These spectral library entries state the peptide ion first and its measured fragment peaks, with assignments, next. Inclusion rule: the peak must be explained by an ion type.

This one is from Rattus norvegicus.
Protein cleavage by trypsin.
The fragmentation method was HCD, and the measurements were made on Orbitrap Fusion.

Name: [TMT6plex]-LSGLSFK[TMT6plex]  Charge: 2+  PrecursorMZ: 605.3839
120.081   4 imm. F
230.170   100 whole tag
258.145   2 SGL internal
315.259   17 a1
343.255   19 b1
376.276   23 y1
402.292   4 a2
430.287   10 b2
459.312   2 a3
487.308   17 b3
523.345   14 y2
572.398   13 a4
596.378   3 precursor-H2O++
600.393   14 b4
610.377   22 y3
659.430   3 a5
669.414   3 b5-H2O
687.425   18 b5
723.460   5 y4
780.483   10 y5
806.499   4 a6
816.483   2 b6-H2O
834.493   3 b6
867.514   26 y6
Certainty: 0.99

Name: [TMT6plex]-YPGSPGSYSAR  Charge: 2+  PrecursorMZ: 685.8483
136.076   8 imm. Y
158.092   6 y1-NH3
175.119   16 y1
224.103   4 PGS-H2O internal
229.130   3 y2-NH3
230.170   100 whole tag
242.113   8 PGS internal
246.156   3 y2
365.239   22 a1
393.234   24 b1
405.177   3 PGSY internal
547.307   3 b3
606.346   4 a4
634.340   11 b4
720.332   5 y7-NH3
737.357   8 y7
824.393   2 y8
875.448   5 b7
881.411   5 y9
960.455   5 y10-H2O
961.438   4 y10-NH3
978.464   45 y10
Certainty: 0.99

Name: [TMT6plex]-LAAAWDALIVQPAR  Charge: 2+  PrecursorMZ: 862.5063
158.092   6 y1-NH3
159.091   16 imm. W
175.119   26 y1
228.134   5 VQ internal
229.129   5 y2-NH3
230.170   100 whole tag
298.213   7 ALI internal
302.114   7 WD internal
315.260   27 a1
326.182   22 y3-NH3
343.209   17 y3
343.255   44 b1
373.151   17 AWD internal
386.297   6 a2
414.292   41 b2
444.188   7 AAWD internal
457.335   7 a3
471.267   7 y4
485.329   37 b3
556.366   30 b4
570.336   7 y5
683.422   7 y6
742.448   8 b5
857.473   35 b6
867.542   62 y8
928.511   41 b7
982.567   10 y9
1041.595   23 b8
1168.646   12 y10
1239.685   11 y11
1310.721   10 y12
1381.759   18 y13
Certainty: 0.99

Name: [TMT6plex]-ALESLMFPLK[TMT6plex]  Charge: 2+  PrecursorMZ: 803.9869
120.081   28 imm. F
230.170   100 whole tag
273.212   12 a1
301.207   26 b1
376.276   34 y1
386.297   6 a2
414.292   13 b2
489.361   7 y2
515.338   5 a3
543.334   23 b3
586.413   39 y3
602.373   5 a4
630.366   31 b4
715.456   7 a5
725.440   7 b5-H2O
733.482   15 y4
743.449   26 b5
864.523   12 y5
874.492   32 b6
1021.559   10 b7
Certainty: 0.99

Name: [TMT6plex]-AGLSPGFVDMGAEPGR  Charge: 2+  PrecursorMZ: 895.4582
120.081   11 imm. F
155.081   13 PG internal
158.092   12 y1-NH3
175.119   37 y1
215.114   7 y2-NH3
230.170   100 whole tag
242.114   5 SPG internal
260.106   7 MGA internal
273.213   18 a1
301.208   22 b1
302.150   15 PGF internal
304.096   4 DMG internal
311.183   4 y3-H2O
312.167   41 y3-NH3
329.193   67 y3
330.234   8 a2
358.229   43 b2
389.183   4 SPGF internal
401.219   8 PGFV internal
443.318   30 a3
471.313   31 b3
516.245   18 PGFVD internal
530.351   11 a4
540.336   5 b4-H2O
558.346   31 b4
586.295   5 y6
712.420   15 b6
717.335   49 y7
831.493   9 a7
832.362   5 y8
859.488   11 b7
1073.582   11 b9
1232.572   10 y12
Certainty: 0.99

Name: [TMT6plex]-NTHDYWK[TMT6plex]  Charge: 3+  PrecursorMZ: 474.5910
136.076   23 imm. Y
159.092   26 imm. W
211.119   3 TH-CO internal
230.170   48 whole tag
239.114   2 TH internal
253.093   9 HD internal
273.168   6 y2-NH3++
282.658   4 b3-H2O++
291.664   32 b3++
316.219   10 a1
340.172   3 b4-H2O++
340.664   3 b4-NH3++
344.214   51 b1
349.178   100 b4++
354.141   3 THD internal
359.250   2 y1-NH3
376.277   83 y1
417.267   42 a2
427.251   25 b2-H2O
445.261   85 b2
545.329   4 y2-NH3
554.326   8 a3
562.356   73 y2
582.321   9 b3
697.347   31 b4
725.419   25 y3
832.415   3 a5
840.446   14 y4
860.410   3 b5
Certainty: 0.99